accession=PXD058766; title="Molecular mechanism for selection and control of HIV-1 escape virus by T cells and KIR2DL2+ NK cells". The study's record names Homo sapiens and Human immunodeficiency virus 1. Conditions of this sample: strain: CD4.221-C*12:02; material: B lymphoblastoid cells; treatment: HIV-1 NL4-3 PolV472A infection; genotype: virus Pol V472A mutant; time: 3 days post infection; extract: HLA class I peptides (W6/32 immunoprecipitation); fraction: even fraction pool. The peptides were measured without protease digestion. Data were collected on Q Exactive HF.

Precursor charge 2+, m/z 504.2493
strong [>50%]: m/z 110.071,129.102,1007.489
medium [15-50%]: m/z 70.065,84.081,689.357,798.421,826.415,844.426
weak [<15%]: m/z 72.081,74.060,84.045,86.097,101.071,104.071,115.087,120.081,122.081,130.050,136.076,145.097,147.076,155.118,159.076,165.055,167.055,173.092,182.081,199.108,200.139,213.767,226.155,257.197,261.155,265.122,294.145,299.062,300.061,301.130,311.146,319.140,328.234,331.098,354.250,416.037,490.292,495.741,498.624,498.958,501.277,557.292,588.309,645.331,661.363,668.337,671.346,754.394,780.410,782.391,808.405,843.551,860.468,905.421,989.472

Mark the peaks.
182.081	y1 +Y
319.140	y2 +H
159.076	b2 +SA
501.277	b5 +RSV
588.309	b6 +S
689.357	b7 +T
826.415	b8 +H
301.130	y2-H2O
671.346	b7-H2O
808.405	b8-H2O
661.363	a7
798.421	a8
1007.489	parent
72.081	V immonium
74.060	T immonium
110.071	H immonium
136.076	Y immonium

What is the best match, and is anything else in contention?
SARSVSTHY (99%)

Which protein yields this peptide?
Zinc finger protein 462 (ZNF462, Q96JM2, Homo sapiens), residues 854 to 862.